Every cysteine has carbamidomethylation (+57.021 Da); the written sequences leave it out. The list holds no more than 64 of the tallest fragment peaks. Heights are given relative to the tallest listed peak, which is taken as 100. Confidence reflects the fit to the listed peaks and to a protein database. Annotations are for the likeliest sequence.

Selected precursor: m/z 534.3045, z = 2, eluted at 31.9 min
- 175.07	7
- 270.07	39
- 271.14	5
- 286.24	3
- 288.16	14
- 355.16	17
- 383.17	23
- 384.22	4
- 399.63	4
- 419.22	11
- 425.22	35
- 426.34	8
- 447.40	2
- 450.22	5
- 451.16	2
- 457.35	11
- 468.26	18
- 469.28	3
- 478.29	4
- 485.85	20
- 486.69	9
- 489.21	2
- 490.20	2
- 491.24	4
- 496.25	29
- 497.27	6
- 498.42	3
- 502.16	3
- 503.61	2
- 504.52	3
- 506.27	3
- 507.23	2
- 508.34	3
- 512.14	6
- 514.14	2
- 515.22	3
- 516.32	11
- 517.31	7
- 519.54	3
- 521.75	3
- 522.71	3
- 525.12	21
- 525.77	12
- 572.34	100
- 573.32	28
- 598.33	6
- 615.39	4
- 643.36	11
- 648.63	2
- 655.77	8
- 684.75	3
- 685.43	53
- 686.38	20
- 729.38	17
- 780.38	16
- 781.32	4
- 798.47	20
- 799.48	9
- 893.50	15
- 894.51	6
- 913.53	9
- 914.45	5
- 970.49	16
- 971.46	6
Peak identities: 175.07 -> y(1) +R; 288.16 -> y(2) +I; 425.22 -> y(3) +H; 572.34 -> y(4) +F; 685.43 -> y(5) +L; 798.47 -> y(6) +L; 913.53 -> y(7) +D; 457.35 -> y(7) 2+; 970.49 -> y(8) +G; 485.85 -> y(8) 2+; 270.07 -> b(3) +PGD; 383.17 -> b(4) +L; 496.25 -> b(5) +L; 643.36 -> b(6) +F; 780.38 -> b(7) +H; 893.50 -> b(8) +I; 478.29 -> b(5)-H2O; 355.16 -> a(4); 468.26 -> a(5); 525.12 -> precursor-H2O 2+; 384.22 -> b(4) isotope; 426.34 -> y(3) isotope; 497.27 -> b(5) isotope; 573.32 -> y(4) isotope; 686.38 -> y(5) isotope; 781.32 -> b(7) isotope; 799.48 -> y(6) isotope; 894.51 -> b(8) isotope; 914.45 -> y(7) isotope; 971.46 -> y(8) isotope
Potential peptides:
- PGDLLFHIR (confidence 99%)
PTMs: none; Monoisotopic mass: 1066.5924 Da; Matched intensity: 78%; From protein: Dye-decolorizing peroxidase (dyp, I6Y4U9); Cleavage: one end was not made by the enzyme; Order taken from the database: none

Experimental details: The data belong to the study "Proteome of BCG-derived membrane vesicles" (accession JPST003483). The sample was obtained from Mycobacterium tuberculosis variant bovis BCG. The proteomes of membrane vesicles (extracellular vesicles) from Mycobacterium bovis BCG were compared between two culture conditions: static culture in Sauton's medium, used for vaccine production, and planktonic culture in Mueller-Hinton II broth. Two samples came from each condition. The proteins had been digested by trypsin. The instrument was LTQ Orbitrap Velos Pro. Low-resolution MS/MS; allow 0.5 m/z on fragment masses.